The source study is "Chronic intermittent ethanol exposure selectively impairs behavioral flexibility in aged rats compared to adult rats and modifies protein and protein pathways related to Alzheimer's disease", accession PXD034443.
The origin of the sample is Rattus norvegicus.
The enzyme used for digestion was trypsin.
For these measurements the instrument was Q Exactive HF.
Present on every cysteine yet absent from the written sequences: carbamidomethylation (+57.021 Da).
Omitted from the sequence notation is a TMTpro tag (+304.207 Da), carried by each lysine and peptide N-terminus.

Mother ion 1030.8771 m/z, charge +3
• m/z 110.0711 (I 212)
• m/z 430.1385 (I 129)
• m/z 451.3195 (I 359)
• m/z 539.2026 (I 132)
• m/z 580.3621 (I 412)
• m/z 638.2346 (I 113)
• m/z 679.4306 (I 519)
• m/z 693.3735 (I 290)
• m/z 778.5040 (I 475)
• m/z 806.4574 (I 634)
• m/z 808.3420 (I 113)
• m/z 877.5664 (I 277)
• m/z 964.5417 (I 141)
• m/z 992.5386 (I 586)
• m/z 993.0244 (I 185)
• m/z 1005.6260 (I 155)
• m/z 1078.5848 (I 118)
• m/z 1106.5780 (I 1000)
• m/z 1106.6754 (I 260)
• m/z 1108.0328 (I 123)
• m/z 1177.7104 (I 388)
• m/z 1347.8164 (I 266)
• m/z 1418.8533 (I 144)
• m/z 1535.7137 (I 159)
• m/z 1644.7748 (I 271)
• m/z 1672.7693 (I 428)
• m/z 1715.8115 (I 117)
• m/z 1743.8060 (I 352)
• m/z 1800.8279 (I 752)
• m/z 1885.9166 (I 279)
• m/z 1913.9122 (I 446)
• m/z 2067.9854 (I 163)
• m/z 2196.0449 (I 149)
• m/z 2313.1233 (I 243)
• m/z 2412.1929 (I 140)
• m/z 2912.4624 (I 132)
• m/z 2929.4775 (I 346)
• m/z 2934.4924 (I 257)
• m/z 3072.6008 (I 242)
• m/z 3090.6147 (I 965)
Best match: GETTLWNPGCDHAGIATQVVVEK (prob. 99%)
Mods: only the fixed ones
Calculated monoisotopic mass: 3089.6101 Da
Bond coverage: 16 of 22
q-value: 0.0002
Stretches of unproven order: G1-T4, P8-D11
Assignments: 110.0711 (Imm-H); 430.1385 (internal PGCD); 451.3195 (y1); 580.3621 (y2); 638.2346 (internal PGCDHA); 679.4306 (y3); 693.3735 (b4); 778.5040 (y4); 806.4574 (b5); 877.5664 (y5); 964.5417 (a6); 992.5386 (b6); 993.0244 (y16^2); 1005.6260 (y6); 1078.5848 (a7); 1106.5780 (b7); 1106.6754 (y7); 1177.7104 (y8); 1347.8164 (y10); 1418.8533 (y11); 1535.7137 (b11); 1644.7748 (a12); 1672.7693 (b12); 1715.8115 (a13); 1743.8060 (b13); 1800.8279 (b14); 1885.9166 (a15); 1913.9122 (b15); 2067.9854 (b17-H2O); 2196.0449 (b18-H2O); 2313.1233 (b19); 2412.1929 (b20); 3090.6147 (parent)